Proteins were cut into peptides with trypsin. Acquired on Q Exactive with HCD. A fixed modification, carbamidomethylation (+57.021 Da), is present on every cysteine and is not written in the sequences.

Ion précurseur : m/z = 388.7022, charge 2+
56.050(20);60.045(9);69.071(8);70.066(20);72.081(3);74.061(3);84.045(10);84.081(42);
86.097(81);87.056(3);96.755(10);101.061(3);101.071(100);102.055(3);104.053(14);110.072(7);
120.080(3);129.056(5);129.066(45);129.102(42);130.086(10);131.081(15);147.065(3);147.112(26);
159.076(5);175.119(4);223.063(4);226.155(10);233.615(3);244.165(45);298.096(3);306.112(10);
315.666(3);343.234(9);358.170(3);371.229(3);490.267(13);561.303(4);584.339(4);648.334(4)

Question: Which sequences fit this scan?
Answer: GASAM[+15.9949]VPK (confidence 99%)

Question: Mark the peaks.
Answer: immonium S 60.045, immonium P 70.066, immonium V 72.081, immonium K-NH3 84.081, a2 101.071, immonium M 104.053, b2 129.066, y1-H2O 129.102, y1-NH3 130.086, internal AS-CO 131.081, y1 147.112, internal AS 159.076, y2-H2O 226.155, y2 244.165, internal SAM[+15.9949] 306.112, y6-H2O++ 315.666, y3 343.234, y4 490.267, y5 561.303, y6-CH4SO 584.339, y6 648.334

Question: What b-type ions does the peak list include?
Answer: b2.